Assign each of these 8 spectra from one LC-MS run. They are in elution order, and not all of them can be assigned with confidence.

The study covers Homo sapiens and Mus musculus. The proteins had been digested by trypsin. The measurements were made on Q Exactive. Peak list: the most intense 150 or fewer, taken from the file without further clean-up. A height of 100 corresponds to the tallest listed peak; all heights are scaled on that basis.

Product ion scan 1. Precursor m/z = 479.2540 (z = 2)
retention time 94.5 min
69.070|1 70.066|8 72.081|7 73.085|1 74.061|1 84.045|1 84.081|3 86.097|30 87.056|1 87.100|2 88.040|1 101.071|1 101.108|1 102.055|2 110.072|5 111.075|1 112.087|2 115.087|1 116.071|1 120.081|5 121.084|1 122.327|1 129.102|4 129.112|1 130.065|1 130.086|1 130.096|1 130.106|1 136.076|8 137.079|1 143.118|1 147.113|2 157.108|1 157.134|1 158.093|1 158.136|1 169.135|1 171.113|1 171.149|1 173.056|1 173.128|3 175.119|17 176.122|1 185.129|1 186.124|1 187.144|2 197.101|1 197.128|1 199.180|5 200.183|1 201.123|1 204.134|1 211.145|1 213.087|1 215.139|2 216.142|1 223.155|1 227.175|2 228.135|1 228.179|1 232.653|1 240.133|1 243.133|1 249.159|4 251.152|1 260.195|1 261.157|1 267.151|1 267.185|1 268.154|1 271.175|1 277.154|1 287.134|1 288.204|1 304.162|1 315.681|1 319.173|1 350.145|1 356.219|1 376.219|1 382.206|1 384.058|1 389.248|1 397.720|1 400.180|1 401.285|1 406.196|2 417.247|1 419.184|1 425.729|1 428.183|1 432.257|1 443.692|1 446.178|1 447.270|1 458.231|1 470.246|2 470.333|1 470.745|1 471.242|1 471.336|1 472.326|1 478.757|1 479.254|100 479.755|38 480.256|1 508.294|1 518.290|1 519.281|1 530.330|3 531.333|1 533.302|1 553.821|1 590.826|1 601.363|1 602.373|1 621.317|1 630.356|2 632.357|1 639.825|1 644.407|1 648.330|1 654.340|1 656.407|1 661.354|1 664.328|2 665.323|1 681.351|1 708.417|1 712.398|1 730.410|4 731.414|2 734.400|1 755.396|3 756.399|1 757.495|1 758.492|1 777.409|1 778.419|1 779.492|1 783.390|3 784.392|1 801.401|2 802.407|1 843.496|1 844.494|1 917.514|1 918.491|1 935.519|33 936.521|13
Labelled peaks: imm E-H2O at 84.045; imm L/I at 86.097; imm L/I iso1 at 87.100; imm E at 102.055; imm R-NH3 at 112.087; imm R at 129.112; imm Y at 136.076; imm Y iso1 at 137.079; y1-H2O at 157.108; y1-NH3 at 158.093; y1 at 175.119; y1 iso1 at 176.122; a2 at 249.159; b2 at 277.154; y2-NH3 at 287.134; y2 at 304.162; internal-LLE at 356.219; y6++ at 397.720; a3 at 400.180; y3 at 417.247; b3 at 428.183; precursor-H2O++ at 470.246; precursor-H2O++ iso1 at 470.745; precursor-H2O++ iso2 at 471.242; precursor++ at 479.254; precursor++ iso1 at 479.755; precursor++ iso2 at 480.256; y4 at 530.330; y4 iso1 at 531.333; b5 at 654.340; y5-NH3 at 664.328; y5 at 681.351; a6 at 755.396; a6 iso1 at 756.399; y6-NH3 at 777.409; y6-NH3 iso1 at 778.419; b6 at 783.390; b6 iso1 at 784.392
Potential peptides:
1. YLELLER with a sodium ion in place of a proton (+21.982 Da); the site is not settled [highly likely]

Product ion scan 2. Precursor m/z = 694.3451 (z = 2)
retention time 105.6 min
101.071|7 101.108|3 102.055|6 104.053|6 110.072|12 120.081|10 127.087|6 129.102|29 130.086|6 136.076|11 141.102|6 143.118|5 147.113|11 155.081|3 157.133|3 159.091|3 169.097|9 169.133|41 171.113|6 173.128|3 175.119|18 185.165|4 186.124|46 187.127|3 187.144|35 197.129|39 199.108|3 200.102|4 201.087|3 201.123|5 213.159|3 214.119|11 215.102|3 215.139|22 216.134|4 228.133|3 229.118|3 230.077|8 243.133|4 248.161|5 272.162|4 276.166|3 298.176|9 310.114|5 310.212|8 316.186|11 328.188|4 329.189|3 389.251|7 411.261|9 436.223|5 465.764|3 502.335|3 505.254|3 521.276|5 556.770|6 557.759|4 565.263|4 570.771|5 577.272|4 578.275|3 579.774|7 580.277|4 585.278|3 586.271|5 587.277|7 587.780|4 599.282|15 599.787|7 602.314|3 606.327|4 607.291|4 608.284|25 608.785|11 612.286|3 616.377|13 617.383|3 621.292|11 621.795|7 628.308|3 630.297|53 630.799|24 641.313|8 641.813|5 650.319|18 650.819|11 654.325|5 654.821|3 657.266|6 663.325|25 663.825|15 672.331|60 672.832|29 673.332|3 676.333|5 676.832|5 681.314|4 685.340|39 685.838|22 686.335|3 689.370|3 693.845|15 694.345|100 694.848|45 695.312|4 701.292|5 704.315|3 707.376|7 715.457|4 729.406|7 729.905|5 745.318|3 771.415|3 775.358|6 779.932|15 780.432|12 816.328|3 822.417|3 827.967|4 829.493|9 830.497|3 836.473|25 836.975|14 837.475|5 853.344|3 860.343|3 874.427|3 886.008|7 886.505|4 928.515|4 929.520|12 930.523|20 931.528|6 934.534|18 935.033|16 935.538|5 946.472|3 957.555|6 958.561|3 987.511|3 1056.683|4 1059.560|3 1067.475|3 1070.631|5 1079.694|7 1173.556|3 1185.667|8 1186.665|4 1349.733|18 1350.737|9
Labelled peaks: imm K at 101.108; imm M at 104.053; y1-H2O at 129.102; y1-NH3 at 130.086; y1 at 147.113; a2 at 187.144; b2-H2O at 197.129; b2 at 215.139; internal-GIG at 228.133; y2 at 248.161; internal-TGI at 272.162; b3-H2O at 298.176; b3 at 316.186; b4-H2O at 411.261; y4 at 436.223; y11++ at 587.277; y11++ iso1 at 587.780; y6 at 606.327; b6 at 681.314; precursor-H2O++ at 685.340; precursor-H2O++ iso1 at 685.838; precursor-H2O++ iso2 at 686.335; y7-H2O at 689.370; precursor++ at 694.345; precursor++ iso1 at 694.848; y7 at 707.376; y8 at 860.343; y11 at 1173.556
Potential peptides:
1. TLTIVDTGIGMTK plus a calcium ion in place of two protons (+37.947 Da), site not determined [about even]
2. TLTLVDTGIGMTK + a calcium ion in place of two protons (+37.947 Da) (site open) [about even]

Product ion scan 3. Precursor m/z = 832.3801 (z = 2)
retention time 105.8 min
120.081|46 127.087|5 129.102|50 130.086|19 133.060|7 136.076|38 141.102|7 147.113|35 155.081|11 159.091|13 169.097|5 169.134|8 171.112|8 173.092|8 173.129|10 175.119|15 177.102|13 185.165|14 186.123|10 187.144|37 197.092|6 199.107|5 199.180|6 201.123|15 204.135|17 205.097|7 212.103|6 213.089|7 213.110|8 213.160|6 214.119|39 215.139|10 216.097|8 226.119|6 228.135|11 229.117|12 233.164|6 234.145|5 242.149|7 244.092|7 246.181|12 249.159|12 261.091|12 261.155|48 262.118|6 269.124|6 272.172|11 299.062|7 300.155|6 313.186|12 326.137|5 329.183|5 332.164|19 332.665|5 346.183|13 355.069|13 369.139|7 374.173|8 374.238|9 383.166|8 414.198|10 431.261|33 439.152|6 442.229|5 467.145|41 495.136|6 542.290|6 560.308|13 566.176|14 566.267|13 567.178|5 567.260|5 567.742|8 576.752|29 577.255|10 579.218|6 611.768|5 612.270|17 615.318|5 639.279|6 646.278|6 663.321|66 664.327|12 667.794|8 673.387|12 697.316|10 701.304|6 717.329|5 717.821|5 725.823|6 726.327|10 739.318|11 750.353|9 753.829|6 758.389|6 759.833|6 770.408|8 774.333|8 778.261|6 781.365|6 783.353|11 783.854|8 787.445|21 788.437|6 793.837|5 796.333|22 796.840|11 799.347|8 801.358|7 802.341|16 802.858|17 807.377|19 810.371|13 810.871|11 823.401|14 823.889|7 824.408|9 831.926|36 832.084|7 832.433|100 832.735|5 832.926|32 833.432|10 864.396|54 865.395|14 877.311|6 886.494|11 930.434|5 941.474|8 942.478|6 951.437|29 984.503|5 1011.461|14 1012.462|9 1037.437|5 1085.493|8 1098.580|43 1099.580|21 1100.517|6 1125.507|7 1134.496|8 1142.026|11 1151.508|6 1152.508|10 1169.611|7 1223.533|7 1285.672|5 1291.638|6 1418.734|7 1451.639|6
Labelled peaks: y1-H2O at 129.102; y1-NH3 at 130.086; y1 at 147.113; a2 at 186.123; b2-NH3 at 197.092; y2 at 204.135; b2 at 214.119; internal-GLG at 228.135; y3 at 261.155; internal-LEG at 300.155; b3 at 313.186; y4 at 374.238; internal-NLEG at 414.198; y5 at 431.261; internal-DVNL at 442.229; a4 at 467.145; b4 at 495.136; y6-H2O at 542.290; y6 at 560.308; b5 at 566.176; b5 iso1 at 567.178; y7 at 673.387; y14++ at 725.823; y14++ iso1 at 726.327; y8-NH3 at 770.408; y15-NH3++ at 774.333; b7 at 778.261; b8 at 877.311; y9 at 886.494; y10-NH3 at 984.503; y11 at 1098.580; y11 iso1 at 1099.580; y12 at 1169.611
Potential peptides:
1. VNVEAPDVNLEGLGGK, carrying an iron(III) ion in place of three protons (+52.911 Da) at an undetermined site [highly likely]

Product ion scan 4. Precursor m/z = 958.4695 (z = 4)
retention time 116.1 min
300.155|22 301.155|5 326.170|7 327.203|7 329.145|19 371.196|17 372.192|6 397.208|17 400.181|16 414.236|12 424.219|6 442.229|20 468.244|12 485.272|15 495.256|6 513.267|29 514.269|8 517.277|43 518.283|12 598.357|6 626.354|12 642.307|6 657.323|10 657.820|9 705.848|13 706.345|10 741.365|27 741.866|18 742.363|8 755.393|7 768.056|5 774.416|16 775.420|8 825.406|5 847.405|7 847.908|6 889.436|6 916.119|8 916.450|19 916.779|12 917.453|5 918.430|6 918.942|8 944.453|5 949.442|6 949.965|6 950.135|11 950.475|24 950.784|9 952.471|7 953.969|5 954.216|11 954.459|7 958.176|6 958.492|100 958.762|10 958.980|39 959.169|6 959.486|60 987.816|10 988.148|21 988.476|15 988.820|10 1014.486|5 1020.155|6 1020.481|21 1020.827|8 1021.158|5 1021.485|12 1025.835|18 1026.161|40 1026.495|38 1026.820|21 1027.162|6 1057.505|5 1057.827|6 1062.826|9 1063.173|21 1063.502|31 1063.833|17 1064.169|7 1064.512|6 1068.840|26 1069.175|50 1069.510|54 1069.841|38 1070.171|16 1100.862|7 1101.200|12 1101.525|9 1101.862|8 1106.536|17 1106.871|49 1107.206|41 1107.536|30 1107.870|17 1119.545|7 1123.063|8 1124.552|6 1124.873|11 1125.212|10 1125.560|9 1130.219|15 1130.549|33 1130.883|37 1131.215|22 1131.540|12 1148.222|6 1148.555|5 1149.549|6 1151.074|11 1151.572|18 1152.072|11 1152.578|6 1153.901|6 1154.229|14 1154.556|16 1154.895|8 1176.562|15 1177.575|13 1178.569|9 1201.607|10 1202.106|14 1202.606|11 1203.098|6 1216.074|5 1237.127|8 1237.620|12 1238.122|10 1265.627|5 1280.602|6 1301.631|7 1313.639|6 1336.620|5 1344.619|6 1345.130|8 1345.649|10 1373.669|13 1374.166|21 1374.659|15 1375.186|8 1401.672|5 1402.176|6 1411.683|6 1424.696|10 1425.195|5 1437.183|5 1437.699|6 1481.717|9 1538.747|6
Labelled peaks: b3 at 300.155; internal-LPD at 326.170; internal-AAAL at 327.203; internal-GEAA at 329.145; b4 at 371.196; internal-LPDA at 397.208; a5 at 414.236; b5-H2O at 424.219; b5 at 442.229; a6 at 485.272; b6-H2O at 495.256; b6 at 513.267; b6 iso1 at 514.269; y4 at 517.277; y4 iso1 at 518.283; a7 at 598.357; b7 at 626.354; y12++ at 657.323; y12++ iso1 at 657.820; y13++ at 705.848; y13++ iso1 at 706.345; y14++ at 741.365; y14++ iso1 at 741.866; y14++ iso2 at 742.363; b8 at 755.393; y7 at 774.416; y7 iso1 at 775.420; y16++ at 847.405; y16++ iso1 at 847.908; y8 at 889.436; y27+++ at 916.119; y27+++ iso1 at 916.450; y27+++ iso2 at 916.779; y18++ at 952.471; precursor-NH3++++ at 953.969; precursor-NH3++++ iso1 at 954.216; precursor-NH3++++ iso2 at 954.459; y29+++ at 987.816; y29+++ iso1 at 988.148; y29+++ iso2 at 988.476; y9 at 1020.481; y9 iso1 at 1021.485; y30+++ at 1025.835; y30+++ iso1 at 1026.161; y30+++ iso2 at 1026.495; y30+++ iso3 at 1026.820; y31+++ at 1068.840; y31+++ iso1 at 1069.175; y31+++ iso2 at 1069.510; y31+++ iso3 at 1069.841; y32+++ at 1106.536; y32+++ iso1 at 1106.871; y32+++ iso2 at 1107.206; y32+++ iso3 at 1107.536; y10 at 1119.545; y33+++ at 1130.219; y33+++ iso1 at 1130.549; y33+++ iso2 at 1130.883; y33+++ iso3 at 1131.215; y22++ at 1151.074; y22++ iso1 at 1151.572; y22++ iso2 at 1152.072; y22++ iso3 at 1152.578; y34+++ at 1153.901; y34+++ iso1 at 1154.229; y34+++ iso2 at 1154.556; y34+++ iso3 at 1154.895; y11 at 1176.562; y11 iso1 at 1177.575; y11 iso2 at 1178.569; y23++ at 1201.607; y23++ iso1 at 1202.106; y23++ iso2 at 1202.606; y23++ iso3 at 1203.098; y24++ at 1237.127; y24++ iso1 at 1237.620; y24++ iso2 at 1238.122; y25++ at 1301.631; y12 at 1313.639; y26-NH3++ at 1336.620; y27++ at 1373.669; y27++ iso1 at 1374.166; y27++ iso2 at 1374.659; y14 at 1481.717
Potential peptides:
1. LGEAAALENNTGSEATGPSRPLPDAPHGVMDSGLPWSK at M+1 [highly likely]

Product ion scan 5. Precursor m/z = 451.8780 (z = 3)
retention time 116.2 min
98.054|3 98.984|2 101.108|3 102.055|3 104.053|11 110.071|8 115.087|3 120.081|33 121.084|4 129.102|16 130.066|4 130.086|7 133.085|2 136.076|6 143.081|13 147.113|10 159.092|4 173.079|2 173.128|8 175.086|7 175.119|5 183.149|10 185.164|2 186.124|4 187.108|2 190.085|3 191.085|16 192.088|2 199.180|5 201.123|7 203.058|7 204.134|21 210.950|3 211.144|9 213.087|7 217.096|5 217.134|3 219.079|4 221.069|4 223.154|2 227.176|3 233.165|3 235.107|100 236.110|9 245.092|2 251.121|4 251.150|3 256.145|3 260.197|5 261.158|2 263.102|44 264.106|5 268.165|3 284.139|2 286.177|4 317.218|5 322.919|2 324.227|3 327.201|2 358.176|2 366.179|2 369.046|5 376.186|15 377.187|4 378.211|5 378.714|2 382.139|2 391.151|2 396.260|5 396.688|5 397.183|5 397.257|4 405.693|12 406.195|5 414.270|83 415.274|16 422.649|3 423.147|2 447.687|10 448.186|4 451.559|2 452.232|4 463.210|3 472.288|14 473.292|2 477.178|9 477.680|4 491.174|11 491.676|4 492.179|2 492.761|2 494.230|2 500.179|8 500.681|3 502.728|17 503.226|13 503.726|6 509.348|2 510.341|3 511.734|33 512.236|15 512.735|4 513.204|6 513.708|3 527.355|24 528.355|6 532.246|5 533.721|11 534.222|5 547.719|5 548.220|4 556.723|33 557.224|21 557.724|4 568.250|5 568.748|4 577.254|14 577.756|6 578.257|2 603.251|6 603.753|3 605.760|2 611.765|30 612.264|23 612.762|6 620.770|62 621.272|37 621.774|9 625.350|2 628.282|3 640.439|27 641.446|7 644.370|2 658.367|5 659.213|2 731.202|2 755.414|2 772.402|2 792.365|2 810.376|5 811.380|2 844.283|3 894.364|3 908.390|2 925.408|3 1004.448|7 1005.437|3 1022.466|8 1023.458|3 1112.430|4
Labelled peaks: imm K at 101.108; imm M at 104.053; imm H at 110.071; imm F at 120.081; imm F iso1 at 121.084; y1-H2O at 129.102; y1-NH3 at 130.086; y1 at 147.113; a2 at 173.128; b2 at 201.123; y2 at 260.197; y6-H2O++ at 396.688; y6-NH3++ at 397.183; y3 at 397.257; y6++ at 405.693; y6++ iso1 at 406.195; y7++ at 463.210; y8-H2O++ at 502.728; y8-H2O++ iso1 at 503.226; y8-H2O++ iso2 at 503.726; y4 at 510.341; y8++ at 511.734; y8++ iso1 at 512.236; y8++ iso2 at 512.735; b9++ at 547.719; b9++ iso1 at 548.220; y9-H2O++ at 568.250; y9-H2O++ iso1 at 568.748; y9++ at 577.254; y9++ iso1 at 577.756; y9++ iso2 at 578.257; y10-H2O++ at 611.765; y10-H2O++ iso1 at 612.264; y10-H2O++ iso2 at 612.762; y10++ at 620.770; y10++ iso1 at 621.272; y10++ iso2 at 621.774; y6-H2O at 792.365; y6 at 810.376; y6 iso1 at 811.380; b7 at 844.283; y7-NH3 at 908.390; y7 at 925.408; y8-H2O at 1004.448; y8-NH3 at 1005.437; y8 at 1022.466
Potential peptides:
1. ISMPDFDLHLK with a calcium ion in place of two protons (+37.947 Da); the site is not settled [highly likely]

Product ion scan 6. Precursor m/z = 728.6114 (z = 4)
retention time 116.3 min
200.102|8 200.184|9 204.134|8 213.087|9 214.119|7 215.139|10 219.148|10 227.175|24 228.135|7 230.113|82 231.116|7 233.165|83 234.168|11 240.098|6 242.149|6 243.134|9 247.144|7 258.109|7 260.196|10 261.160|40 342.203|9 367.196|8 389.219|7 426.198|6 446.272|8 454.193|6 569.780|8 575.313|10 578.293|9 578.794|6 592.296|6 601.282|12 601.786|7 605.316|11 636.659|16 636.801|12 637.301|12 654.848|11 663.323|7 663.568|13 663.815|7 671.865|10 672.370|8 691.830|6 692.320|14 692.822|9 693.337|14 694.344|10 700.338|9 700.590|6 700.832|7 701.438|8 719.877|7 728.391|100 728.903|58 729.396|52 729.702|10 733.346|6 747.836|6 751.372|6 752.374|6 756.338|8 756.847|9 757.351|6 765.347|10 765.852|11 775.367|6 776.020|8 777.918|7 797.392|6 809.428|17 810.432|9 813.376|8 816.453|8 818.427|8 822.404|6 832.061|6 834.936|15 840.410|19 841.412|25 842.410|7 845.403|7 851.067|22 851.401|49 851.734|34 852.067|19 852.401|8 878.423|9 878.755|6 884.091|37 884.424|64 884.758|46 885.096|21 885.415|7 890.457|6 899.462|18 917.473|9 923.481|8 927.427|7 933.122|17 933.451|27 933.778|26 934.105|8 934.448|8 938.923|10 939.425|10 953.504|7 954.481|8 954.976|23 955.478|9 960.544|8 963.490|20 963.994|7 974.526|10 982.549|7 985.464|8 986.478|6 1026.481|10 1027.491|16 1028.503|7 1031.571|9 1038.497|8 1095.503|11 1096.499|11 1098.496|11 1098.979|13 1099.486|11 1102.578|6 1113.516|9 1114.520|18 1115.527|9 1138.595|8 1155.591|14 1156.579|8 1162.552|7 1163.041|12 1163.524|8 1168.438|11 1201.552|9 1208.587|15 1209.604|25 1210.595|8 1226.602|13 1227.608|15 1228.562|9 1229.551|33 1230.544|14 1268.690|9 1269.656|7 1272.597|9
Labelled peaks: b2 at 228.135; b4-NH3 at 426.198; y4 at 446.272; b10-NH3++ at 569.780; y5 at 575.313; b10++ at 578.293; b10++ iso1 at 578.794; y10++ at 601.282; y10++ iso1 at 601.786; y11++ at 636.801; y11++ iso1 at 637.301; y12-H2O++ at 691.830; y12-NH3++ at 692.320; y12-NH3++ iso1 at 692.822; y13-H2O++ at 756.338; y13-NH3++ at 756.847; y13-NH3++ iso1 at 757.351; y13++ at 765.347; y13++ iso1 at 765.852; y7 at 809.428; y7 iso1 at 810.432; y14-NH3++ at 813.376; b21+++ at 822.404; y8 at 923.481; y24+++ at 933.122; y24+++ iso1 at 933.451; y24+++ iso2 at 933.778; y24+++ iso3 at 934.105; y17-H2O++ at 954.481; y17-NH3++ at 954.976; y17-NH3++ iso1 at 955.478; y17++ at 963.490; y17++ iso1 at 963.994; b8 at 985.464; y9 at 1038.497; y10 at 1201.552; y11 at 1272.597
Potential peptides:
1. LNQSQREELGLIEQAYDNPHEALSR at M+1 [more likely than not]
2. LNQSQREELGLIEQ(deam)AYDNPHEALSR [less likely]

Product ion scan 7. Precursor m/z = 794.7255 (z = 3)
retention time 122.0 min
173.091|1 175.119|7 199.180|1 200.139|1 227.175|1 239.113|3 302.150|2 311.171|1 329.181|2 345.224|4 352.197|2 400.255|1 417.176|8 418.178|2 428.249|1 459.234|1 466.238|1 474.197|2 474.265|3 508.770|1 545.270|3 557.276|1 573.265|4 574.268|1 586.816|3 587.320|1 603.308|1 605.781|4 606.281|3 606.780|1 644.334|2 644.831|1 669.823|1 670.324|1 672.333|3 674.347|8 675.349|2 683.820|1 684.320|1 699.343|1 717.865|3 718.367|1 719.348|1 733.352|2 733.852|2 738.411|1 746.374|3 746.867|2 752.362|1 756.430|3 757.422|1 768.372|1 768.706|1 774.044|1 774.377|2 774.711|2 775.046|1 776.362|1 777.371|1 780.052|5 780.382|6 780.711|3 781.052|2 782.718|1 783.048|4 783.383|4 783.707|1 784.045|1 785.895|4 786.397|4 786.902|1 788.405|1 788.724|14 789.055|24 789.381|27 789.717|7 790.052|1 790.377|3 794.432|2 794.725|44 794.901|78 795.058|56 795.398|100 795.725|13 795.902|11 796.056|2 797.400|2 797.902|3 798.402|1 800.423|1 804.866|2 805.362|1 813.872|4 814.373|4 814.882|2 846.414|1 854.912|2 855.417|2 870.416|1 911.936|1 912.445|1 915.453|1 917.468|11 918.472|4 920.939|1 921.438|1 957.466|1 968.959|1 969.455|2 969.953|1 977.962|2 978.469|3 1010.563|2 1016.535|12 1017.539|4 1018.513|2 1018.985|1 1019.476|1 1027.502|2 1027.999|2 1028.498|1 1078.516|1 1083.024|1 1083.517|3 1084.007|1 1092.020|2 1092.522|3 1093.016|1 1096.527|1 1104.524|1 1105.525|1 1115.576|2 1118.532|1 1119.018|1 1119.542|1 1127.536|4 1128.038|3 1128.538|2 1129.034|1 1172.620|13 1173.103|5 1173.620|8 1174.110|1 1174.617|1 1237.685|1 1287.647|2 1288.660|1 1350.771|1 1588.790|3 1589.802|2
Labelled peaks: none made
Potential peptides: no peptide assigned

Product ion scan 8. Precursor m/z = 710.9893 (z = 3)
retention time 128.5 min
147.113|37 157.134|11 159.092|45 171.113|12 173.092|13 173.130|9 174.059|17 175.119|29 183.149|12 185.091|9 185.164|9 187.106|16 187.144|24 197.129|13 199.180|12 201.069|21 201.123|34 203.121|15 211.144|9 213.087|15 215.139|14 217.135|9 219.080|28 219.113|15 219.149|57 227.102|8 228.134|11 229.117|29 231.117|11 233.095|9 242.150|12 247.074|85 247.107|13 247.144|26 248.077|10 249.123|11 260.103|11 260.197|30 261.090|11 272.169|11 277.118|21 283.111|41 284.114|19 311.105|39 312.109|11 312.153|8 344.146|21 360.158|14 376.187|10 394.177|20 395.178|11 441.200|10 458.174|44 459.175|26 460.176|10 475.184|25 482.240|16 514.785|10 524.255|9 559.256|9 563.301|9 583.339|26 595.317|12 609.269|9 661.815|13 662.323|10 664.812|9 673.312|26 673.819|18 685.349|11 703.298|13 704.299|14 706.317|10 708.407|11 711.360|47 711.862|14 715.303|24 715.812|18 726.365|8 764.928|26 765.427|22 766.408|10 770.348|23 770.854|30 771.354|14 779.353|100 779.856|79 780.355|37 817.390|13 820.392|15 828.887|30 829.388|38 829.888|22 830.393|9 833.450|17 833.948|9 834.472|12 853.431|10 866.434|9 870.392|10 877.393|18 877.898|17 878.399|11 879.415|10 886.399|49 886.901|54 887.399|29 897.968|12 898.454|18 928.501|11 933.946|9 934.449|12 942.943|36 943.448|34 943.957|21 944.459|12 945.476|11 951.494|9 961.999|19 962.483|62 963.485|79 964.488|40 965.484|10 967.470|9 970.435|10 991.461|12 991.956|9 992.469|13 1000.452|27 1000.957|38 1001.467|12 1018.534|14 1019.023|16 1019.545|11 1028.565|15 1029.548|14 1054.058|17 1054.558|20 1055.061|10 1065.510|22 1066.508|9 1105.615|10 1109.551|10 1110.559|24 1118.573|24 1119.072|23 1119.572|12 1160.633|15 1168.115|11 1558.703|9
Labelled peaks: y1 at 147.113; imm W at 159.092; a2 at 219.080; b2 at 247.074; b2 iso1 at 248.077; y2 at 260.197; internal-DVP at 312.153; internal-DID at 344.146; b3 at 360.158; internal-PDVE at 441.200; b4 at 475.184; y9++ at 559.256; y4 at 583.339; y11++ at 673.312; y11++ iso1 at 673.819; y13-H2O++ at 770.348; y13-H2O++ iso1 at 770.854; y13-H2O++ iso2 at 771.354; y13++ at 779.353; y13++ iso1 at 779.856; y13++ iso2 at 780.355; y14++ at 828.887; y14++ iso1 at 829.388; y14++ iso2 at 829.888; y14++ iso3 at 830.393; y15-H2O++ at 877.393; y15-H2O++ iso1 at 877.898; y15-H2O++ iso2 at 878.399; y15++ at 886.399; y15++ iso1 at 886.901; y15++ iso2 at 887.399; y16++ at 942.943; y16++ iso1 at 943.448; y16++ iso2 at 943.957; y16++ iso3 at 944.459; y17++ at 1000.452; y17++ iso1 at 1000.957; y17++ iso2 at 1001.467
Potential peptides:
1. MDIDVPDVEVQGPDWHLK, carrying a calcium ion in place of two protons (+37.947 Da) at an undetermined site [highly likely]